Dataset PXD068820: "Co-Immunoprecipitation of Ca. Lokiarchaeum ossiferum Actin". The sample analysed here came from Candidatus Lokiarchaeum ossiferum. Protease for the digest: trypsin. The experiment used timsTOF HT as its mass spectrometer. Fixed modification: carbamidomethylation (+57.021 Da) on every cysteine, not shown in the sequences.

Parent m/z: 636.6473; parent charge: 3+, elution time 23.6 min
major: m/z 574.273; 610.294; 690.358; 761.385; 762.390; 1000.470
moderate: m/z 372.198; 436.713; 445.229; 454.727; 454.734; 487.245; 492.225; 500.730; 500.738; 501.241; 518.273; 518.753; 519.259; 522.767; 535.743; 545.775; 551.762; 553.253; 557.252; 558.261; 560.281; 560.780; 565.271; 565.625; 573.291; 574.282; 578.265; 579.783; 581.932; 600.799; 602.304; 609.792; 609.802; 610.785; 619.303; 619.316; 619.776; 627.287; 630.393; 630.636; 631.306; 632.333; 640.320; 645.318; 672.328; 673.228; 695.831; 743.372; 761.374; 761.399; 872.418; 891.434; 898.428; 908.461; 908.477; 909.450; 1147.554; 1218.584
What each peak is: 518.273 is y4, 619.316 is y5, 690.358 is y6, 761.385 is y7, 908.461 is y8, 454.734 is y8++, 518.753 is y9++, 872.418 is b7, 436.713 is b7++, 1000.470 is b8, 500.738 is b8++, 1147.554 is b9, 574.273 is b9++, 1218.584 is b10, 609.792 is b10++, 645.318 is b11++, 695.831 is b12++, 501.241 is y4-NH3, 743.372 is y7-H2O, 372.198 is y7-H2O++, 891.434 is y8-NH3, 631.306 is y11-H2O++, 492.225 is b8-NH3++, 565.271 is b9-H2O++, 630.636 is p-H2O+++
Suggested sequence: LTREEQDQFAATSQQR (90%)
Mods: none | Formula: C78H126N26O30 | Precursor mass error: +3.5 ppm | Share of listed intensity explained: 50% | Cleavages seen: 6 of 15 | Protein match: 3-ketoacyl-CoA thiolase (NEF87_002392, A0ABY6HTA3) | Species: Candidatus Lokiarchaeum